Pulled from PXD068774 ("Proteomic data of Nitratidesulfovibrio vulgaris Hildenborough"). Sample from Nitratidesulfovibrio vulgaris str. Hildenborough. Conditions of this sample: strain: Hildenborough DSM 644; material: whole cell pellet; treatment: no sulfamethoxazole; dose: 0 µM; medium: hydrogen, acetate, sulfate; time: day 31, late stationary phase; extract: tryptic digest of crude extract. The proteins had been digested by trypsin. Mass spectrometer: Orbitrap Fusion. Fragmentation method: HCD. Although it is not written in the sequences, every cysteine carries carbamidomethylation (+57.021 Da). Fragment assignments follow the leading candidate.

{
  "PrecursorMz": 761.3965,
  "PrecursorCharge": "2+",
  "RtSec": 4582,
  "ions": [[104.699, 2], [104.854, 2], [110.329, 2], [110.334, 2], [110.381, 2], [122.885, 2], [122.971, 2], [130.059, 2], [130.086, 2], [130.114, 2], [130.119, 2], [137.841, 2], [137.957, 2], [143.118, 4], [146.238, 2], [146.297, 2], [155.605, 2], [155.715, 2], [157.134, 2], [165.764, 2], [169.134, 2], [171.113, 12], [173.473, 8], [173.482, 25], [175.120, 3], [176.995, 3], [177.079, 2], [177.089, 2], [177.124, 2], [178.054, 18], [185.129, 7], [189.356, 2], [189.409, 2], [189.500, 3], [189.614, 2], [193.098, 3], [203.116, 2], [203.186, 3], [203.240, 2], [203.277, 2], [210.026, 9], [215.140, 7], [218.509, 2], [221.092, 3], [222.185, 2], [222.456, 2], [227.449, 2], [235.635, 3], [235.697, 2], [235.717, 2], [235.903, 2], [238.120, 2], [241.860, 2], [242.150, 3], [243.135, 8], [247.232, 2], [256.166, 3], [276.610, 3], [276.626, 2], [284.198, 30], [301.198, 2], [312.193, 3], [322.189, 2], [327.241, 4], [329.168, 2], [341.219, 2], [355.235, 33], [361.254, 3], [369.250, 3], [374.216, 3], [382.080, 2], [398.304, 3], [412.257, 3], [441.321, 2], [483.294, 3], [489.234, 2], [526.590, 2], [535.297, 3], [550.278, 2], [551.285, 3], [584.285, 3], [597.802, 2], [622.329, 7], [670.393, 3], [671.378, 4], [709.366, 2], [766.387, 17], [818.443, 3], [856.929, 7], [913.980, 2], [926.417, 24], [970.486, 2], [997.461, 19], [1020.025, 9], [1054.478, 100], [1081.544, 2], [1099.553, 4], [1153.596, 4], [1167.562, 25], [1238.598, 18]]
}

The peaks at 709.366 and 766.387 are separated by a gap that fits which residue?
Observed difference: 57.021. Matching residue: glycine (G). Residue mass: 57.021.

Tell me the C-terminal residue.
The residue is arginine (R).

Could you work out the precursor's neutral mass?
That works out to 1520.778 Da: (m/z − 1.00728) × 2.

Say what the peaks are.
175.120 y1 +R, 322.189 y2 +F, 535.297 y5 +GGV, 622.329 y6 +S, 709.366 y7 +S, 766.387 y8 +G, 926.417 y9 +C, 997.461 y10 +A, 1054.478 y11 +G, 1167.562 y12 +I, 584.285 y12^2, 1238.598 y13 +A, 171.113 b2 +AV, 284.198 b3 +I, 355.235 b4 +A, 143.118 a2, 327.241 a4, 157.134 int(IA-CO), 185.129 int(IA), 242.150 int(AIG)

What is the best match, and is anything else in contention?
AVIAIGACGSSGGVFR (confidence 0.99)

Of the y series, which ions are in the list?
y1, y2, y5, y6, y7, y8, y9, y10, y11, y12 and y13.

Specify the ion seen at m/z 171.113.
m/z 171.113, ion b2, the first 2 residues (AV), charge 1+.